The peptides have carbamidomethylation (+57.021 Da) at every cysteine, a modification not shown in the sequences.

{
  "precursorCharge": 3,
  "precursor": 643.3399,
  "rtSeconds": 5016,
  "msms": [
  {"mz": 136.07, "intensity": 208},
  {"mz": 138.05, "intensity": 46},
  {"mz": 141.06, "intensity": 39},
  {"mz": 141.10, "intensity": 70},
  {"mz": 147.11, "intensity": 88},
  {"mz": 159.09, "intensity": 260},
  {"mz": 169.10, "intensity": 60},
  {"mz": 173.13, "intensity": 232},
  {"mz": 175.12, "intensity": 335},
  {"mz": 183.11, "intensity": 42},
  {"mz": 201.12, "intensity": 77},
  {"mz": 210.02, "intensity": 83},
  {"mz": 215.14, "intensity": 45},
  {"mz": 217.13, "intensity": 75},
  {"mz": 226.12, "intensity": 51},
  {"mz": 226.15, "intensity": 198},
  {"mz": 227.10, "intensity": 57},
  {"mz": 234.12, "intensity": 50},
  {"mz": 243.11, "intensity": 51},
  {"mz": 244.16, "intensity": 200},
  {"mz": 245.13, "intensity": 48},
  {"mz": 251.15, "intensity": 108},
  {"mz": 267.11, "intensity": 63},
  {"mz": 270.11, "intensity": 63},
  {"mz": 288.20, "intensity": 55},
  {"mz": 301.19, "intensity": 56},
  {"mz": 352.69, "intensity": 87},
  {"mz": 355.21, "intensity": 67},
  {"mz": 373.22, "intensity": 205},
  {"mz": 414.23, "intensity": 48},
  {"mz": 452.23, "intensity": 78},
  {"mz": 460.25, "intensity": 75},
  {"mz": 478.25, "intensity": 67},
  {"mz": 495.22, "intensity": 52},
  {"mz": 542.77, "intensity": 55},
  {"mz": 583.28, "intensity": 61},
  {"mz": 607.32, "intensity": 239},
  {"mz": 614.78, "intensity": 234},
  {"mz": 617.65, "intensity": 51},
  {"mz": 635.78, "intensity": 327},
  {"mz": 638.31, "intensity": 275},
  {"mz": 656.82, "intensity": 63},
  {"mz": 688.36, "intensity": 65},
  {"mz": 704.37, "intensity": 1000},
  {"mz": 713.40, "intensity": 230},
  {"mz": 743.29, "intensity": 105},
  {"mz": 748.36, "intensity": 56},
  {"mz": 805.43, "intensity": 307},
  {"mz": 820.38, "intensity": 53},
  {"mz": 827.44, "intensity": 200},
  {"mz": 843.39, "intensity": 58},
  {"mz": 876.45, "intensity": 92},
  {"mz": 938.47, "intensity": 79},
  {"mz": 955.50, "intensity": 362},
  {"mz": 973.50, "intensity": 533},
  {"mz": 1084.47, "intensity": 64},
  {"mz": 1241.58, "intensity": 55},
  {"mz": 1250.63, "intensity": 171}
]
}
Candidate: KPFPGSVNQPATPFSPTR
Probability: 99%
Formula: C88H134N24O25 | Intensity explained: 57% | Bond coverage: 11 of 17 | Species: Homo sapiens
Marked peaks: int. PA-CO 141.10, int. PA 169.10, y1 175.12, int. PF-CO 217.13, int. QP 226.12, b2 226.15, int. NQ 243.11, int. PF 245.13, y6²⁺ 352.69, b3-H2O 355.21, b3 373.22, b8²⁺ 414.23, y4 460.25, b9²⁺ 478.25, y10-NH3²⁺ 542.77, int. PGSVNQ 583.28, y5 607.32, y6 704.37, b7 713.40, y7 805.43, b8 827.44, y8 876.45, b9-NH3 938.47, b9 955.50, y9 973.50

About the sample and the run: Taxonomy: Homo sapiens. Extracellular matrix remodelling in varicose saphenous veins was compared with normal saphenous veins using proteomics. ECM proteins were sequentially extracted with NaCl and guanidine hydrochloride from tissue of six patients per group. Peptide fragmentation: HCD.